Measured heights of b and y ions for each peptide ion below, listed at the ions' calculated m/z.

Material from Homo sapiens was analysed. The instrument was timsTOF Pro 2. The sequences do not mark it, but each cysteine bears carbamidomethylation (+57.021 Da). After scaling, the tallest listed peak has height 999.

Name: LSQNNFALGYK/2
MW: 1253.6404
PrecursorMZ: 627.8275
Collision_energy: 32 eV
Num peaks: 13
310.176 87 y2
367.198 663 y3
443.225 284 b4
480.282 602 y4
551.319 266 y5
698.387 694 y6
704.336 87 b6
775.373 161 b7
812.430 777 y7
888.457 170 b8
926.473 999 y8
1054.532 201 y9
1141.564 336 y10

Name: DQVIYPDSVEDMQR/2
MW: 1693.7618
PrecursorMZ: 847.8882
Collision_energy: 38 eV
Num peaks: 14
244.093 327 b2
343.161 842 b3
456.245 824 b4
549.245 224 y4
619.309 296 b5
678.288 103 y5
716.361 215 b6
777.356 999 y6
864.388 470 y7
979.415 246 y8
1076.468 278 y9
1239.531 139 y10
1352.615 224 y11
1451.683 112 y12

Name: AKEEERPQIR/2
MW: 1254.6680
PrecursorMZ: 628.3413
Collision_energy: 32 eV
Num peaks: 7
458.225 999 b4
513.314 317 y4
669.415 571 y5
743.368 333 b6
1056.543 904 y8
1081.564 824 b9
1184.638 872 y9

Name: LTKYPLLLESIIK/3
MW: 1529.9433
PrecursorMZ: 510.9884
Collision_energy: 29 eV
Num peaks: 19
215.139 390 b2
260.197 401 y2
302.179 862 b5 2+
343.234 401 b3
373.281 302 y3
408.265 417 y7 2+
460.313 604 y4
506.297 609 b4
513.334 845 y9 2+
589.356 543 y5
603.350 291 b5
702.440 999 y6
709.437 412 y12 2+
716.434 840 b6
815.524 225 y7
829.518 198 b7
928.608 104 y8
1025.661 439 y9
1188.724 335 y10